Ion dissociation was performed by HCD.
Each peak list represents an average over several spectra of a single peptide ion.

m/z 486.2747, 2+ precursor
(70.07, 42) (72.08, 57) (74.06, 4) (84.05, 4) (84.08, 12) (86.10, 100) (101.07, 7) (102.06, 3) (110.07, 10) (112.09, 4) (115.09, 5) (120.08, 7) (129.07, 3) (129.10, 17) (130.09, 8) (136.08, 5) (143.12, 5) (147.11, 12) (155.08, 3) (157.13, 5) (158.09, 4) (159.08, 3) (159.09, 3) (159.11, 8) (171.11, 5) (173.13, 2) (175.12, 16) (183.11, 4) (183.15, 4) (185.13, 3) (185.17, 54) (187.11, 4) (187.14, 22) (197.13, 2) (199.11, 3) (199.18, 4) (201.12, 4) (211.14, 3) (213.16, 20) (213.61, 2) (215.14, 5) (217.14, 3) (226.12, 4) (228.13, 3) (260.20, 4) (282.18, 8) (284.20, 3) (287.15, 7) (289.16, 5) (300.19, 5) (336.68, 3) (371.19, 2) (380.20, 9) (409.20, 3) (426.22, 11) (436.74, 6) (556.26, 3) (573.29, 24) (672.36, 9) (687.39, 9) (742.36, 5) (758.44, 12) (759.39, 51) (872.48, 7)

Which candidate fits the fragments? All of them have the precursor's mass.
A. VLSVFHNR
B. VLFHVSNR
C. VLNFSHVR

VLSVFHNR, candidate A. The number of matched b and y ions is 13 for A, 7 for B and 6 for C.

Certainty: 0.99
Peak labels:
ion	m/z
y1	175.12
y2	289.16
y3	426.22
y4	573.29
y4(2+)	287.15
y5	672.36
y5(2+)	336.68
y6	759.39
y6(2+)	380.20
y7	872.48
y7(2+)	436.74
b2	213.16
b3	300.19
y1-17	158.09
y3-17	409.20
y4-17	556.26
y6-17	742.36
y6-18(2+)	371.19
b3-18	282.18
a2	185.17
int(SV-28)	159.11
int(LS-28)	173.13
int(LS-18)	183.11
int(SV)	187.11
int(LS)	201.12
imm(V)	72.08
imm(L/I)	86.10
imm(H)	110.07
imm(R-17)	112.09
imm(F)	120.08